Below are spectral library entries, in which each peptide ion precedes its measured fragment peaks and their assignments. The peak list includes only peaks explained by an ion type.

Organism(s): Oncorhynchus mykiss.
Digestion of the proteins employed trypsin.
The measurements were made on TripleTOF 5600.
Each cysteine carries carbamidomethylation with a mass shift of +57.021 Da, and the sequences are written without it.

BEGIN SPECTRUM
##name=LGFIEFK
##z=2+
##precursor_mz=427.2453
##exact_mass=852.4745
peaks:
740.402,100 y(6);
683.388,30 y(5);
536.317,9 y(4);
423.224,16 y(3);
405.216,6 y(3)-H2O;
390.205,5 FIE internal;
342.190,3 y(5)++;
318.185,12 b(3);
294.186,16 y(2)
END SPECTRUM
Reliability: secure, 99%

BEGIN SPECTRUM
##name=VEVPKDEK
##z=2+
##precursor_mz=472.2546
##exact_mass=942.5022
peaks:
844.443,18 y(7);
715.401,59 y(6);
697.392,10 y(6)-H2O;
668.357,18 b(6);
616.326,100 y(5);
519.277,9 y(4);
391.180,15 y(3);
341.180,18 PKD internal;
258.147,14 y(2)-H2O;
229.121,61 b(2);
226.152,9 PK internal;
201.126,30 a(2)
END SPECTRUM
Reliability: probable, 90%